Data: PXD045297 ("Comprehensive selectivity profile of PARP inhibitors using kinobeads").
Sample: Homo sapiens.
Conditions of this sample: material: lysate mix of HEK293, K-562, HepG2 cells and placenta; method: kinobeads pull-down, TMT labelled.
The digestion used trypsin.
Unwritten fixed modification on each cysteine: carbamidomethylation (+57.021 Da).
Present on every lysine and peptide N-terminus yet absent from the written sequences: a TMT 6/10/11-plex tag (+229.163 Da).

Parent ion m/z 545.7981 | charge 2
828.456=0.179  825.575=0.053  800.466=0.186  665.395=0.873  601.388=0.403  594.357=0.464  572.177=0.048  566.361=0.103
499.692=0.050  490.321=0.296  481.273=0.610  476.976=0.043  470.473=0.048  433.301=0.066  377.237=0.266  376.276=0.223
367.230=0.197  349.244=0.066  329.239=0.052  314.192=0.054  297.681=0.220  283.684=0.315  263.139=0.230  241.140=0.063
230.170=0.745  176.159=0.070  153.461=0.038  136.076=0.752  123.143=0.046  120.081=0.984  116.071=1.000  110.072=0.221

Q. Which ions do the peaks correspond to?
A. y1 116.071, immonium F 120.081, b4 665.395, immonium Y 136.076, cleaved tag 230.170, b2 481.273, b3 594.357, y2 263.139, immonium H 110.072, b1 367.230, a5 800.466, b5 828.456, a3 566.361

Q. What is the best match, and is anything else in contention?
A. HNIAYFP (confidence 0.99)

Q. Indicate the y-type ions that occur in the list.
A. y1 and y2.

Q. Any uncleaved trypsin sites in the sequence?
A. The peptide contains none.

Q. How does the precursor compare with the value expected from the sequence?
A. Expected m/z 545.7978; deviation +0.6 ppm.